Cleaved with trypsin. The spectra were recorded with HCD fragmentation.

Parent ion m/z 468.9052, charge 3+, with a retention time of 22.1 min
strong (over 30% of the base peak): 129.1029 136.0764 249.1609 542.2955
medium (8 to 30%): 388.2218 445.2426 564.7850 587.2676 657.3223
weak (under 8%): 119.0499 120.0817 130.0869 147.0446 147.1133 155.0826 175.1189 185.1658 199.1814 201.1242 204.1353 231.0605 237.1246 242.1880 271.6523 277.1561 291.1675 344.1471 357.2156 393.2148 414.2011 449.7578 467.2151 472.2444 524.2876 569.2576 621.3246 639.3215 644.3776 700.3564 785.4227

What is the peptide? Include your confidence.
1. YIDDLKDPGPSGK	high

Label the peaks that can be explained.
y(1) (147.1133); y(2) (204.1353); y(3) (291.1675); y(4) (388.2218); y(5) (445.2426); y(6) (542.2955); y(6)^2 (271.6523); y(7) (657.3223); y(8) (785.4227); y(8)^2 (393.2148); y(9)^2 (449.7578); y(11)^2 (564.7850); y(12)^2 (621.3246); b(2) (277.1561); y(1)-18 (129.1029); y(1)-17 (130.0869); y(6)-18 (524.2876); a(2) (249.1609); int PG (155.0826); int DD (231.0605); int LK (242.1880); int IDD (344.1471); int DLK (357.2156); int DDLK (472.2444); immonium Y (136.0764)